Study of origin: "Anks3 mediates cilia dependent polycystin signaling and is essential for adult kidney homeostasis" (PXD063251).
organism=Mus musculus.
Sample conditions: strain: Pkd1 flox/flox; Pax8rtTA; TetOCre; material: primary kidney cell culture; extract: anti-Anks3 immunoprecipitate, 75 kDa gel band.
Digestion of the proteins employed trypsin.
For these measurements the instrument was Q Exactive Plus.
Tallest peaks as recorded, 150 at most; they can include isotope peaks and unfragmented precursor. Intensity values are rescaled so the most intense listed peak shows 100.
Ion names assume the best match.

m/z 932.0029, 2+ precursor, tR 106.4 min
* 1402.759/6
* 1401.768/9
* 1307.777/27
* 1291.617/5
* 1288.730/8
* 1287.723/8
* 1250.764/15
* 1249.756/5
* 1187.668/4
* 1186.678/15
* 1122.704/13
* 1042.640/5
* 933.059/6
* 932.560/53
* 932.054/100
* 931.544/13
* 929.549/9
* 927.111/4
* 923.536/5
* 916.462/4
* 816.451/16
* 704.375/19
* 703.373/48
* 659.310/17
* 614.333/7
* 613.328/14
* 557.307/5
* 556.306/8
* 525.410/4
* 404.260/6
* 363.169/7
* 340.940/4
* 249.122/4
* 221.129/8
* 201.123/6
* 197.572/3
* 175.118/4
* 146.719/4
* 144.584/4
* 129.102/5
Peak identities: 175.118 (y1), 404.260 (y3), 703.373 (y6), 816.451 (y7), 929.549 (y8), 1042.640 (y9), 1186.678 (y11), 1287.723 (y12), 1401.768 (y13), 249.122 (b2), 363.169 (b3), 659.310 (b6-H2O), 916.462 (b9-H2O), 221.129 (a2), 201.123 (internal SL), 704.375 (y6 M+1), 1288.730 (y12 M+1)
ID: TFNVNTGSLLLPSDTKR, 99%
Error: +0.8 ppm
Share of listed intensity explained: 38%
Species: Mus musculus